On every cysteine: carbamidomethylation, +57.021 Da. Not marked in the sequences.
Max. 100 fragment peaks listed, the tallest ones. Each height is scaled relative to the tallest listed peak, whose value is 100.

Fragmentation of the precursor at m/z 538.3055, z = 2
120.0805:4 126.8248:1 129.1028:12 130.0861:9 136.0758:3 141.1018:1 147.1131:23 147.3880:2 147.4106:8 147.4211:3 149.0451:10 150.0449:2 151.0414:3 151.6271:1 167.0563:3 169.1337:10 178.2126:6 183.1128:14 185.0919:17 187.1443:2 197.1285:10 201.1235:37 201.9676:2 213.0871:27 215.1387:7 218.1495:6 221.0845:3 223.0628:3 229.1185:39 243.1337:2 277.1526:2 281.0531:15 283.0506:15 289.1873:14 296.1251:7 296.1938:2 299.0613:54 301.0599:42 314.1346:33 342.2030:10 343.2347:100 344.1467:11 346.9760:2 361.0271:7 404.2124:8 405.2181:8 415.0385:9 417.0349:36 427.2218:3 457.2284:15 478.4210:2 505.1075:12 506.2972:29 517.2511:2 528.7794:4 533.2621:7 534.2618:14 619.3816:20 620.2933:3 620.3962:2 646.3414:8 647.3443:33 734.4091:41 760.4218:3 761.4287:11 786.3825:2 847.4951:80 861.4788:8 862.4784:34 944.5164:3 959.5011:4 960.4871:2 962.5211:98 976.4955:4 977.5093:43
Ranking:
* IDLDLYPVK	99%
Modifications: none; Calculated mass: 1074.5961 Da; Matched intensity: 49%; Protein match: Nucleolar protein 14 homolog (LOC113495399, A0A7E5VNI8); Protein positions: 874-882; Protein's organism: Trichoplusia ni; Measured neutral mass: 1074.596 Da; Residues the ladder does not order: P7-V8
Peak identities: {"129.1028": "y1-H2O", "130.0861": "y1-NH3", "136.0758": "Y immonium", "147.1131": "y1", "169.1337": "int PV-CO", "197.1285": "int PV", "201.1235": "a2", "229.1185": "b2", "277.1526": "int LY", "342.2030": "b3", "343.2347": "y3", "344.1467": "int DLD", "457.2284": "b4", "506.2972": "y4", "619.3816": "y5", "734.4091": "y6", "847.4951": "y7", "944.5164": "y8-H2O", "962.5211": "y8"}

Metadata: Species listed for the study: Spodoptera frugiperda and Trichoplusia ni. The sample: strain: High Five; material: cells; extract: tryptic peptides, high pH reversed-phase prefractionated; method: MaxQuant Andromeda peak list, HCD FTMS. Digestion: trypsin. Where isotope peaks gave a fragment's charge, it was converted to its singly charged m/z.